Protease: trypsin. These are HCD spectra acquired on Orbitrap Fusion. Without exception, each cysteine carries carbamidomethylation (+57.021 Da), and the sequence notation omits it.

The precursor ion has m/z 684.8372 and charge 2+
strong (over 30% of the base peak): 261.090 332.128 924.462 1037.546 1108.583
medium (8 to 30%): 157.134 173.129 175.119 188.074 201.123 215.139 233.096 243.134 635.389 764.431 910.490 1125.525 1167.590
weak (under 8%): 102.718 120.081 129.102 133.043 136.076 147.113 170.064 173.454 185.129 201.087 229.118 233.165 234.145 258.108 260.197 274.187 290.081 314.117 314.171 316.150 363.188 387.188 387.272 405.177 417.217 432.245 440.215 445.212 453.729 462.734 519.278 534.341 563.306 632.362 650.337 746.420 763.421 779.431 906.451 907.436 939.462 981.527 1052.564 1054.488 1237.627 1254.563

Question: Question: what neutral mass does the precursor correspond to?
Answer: The m/z less the proton mass (1.00728), all multiplied by 2, is 1367.660 Da.

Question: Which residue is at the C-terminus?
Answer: R, that is, arginine.

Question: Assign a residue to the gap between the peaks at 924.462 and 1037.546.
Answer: Gap of 113.084 observed, consistent with residue mass 113.084 for leucine or isoleucine (L/I).

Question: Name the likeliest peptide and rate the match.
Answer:
- MEAICETFIVR, secure

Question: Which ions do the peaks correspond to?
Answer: 120.081 immonium F | 133.043 immonium C(cam) | 157.134 int AI-CO | 175.119 y1 | 185.129 int AI | 201.087 int EA | 233.096 a2 | 261.090 b2 | 274.187 y2 | 290.081 int CE | 314.117 b3-H2O | 314.171 int EAI | 332.128 b3 | 387.272 y3 | 417.217 a4 | 445.212 b4 | 453.729 y7-H2O++ | 462.734 y7++ | 519.278 y8++ | 534.341 y4 | 635.389 y5 | 746.420 y6-H2O | 764.431 y6 | 906.451 y7-H2O | 907.436 y7-NH3 | 924.462 y7 | 1037.546 y8 | 1108.583 y9 | 1237.627 y10

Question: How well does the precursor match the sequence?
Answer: Theoretical m/z 684.8361; mass error +1.5 ppm.

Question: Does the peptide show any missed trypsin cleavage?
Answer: Missed cleavages: none.

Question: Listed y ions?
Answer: y1, y2, y3, y4, y5, y6, y7, y8, y9 and y10.

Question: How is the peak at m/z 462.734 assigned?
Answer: For m/z 462.734, the assignment is y7++: the last 7 residues (CETFIVR), charge 2+.